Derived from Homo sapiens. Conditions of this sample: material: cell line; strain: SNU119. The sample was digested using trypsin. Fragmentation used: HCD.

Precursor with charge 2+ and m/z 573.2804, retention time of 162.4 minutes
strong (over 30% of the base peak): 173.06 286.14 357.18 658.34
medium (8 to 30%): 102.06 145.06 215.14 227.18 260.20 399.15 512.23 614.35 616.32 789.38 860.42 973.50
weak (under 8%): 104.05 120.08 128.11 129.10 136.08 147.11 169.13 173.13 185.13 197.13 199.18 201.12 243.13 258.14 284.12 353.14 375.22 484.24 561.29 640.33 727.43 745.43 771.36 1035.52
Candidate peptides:
  [Carbamyl]-ELAMPGEDLK - 99%
Modifications: carbamylation on the N-terminus | Calculated monoisotopic mass: 1144.5434 Da | Error: +2.5 ppm | Neutral mass: 1144.546 Da
Peak assignments:
102.06  immonium E
104.05  immonium M
129.10  y1-H2O
145.06  a1
147.11  y1
173.06  b1
185.13  int(LA)
258.14  a2
260.20  y2
284.12  int(PGE)
286.14  b2
357.18  b3
375.22  y3
399.15  int(PGED)
512.23  int(PGEDL)
561.29  y5
640.33  y6-H2O
658.34  y6
771.36  y7-H2O
789.38  y7
860.42  y8
973.50  y9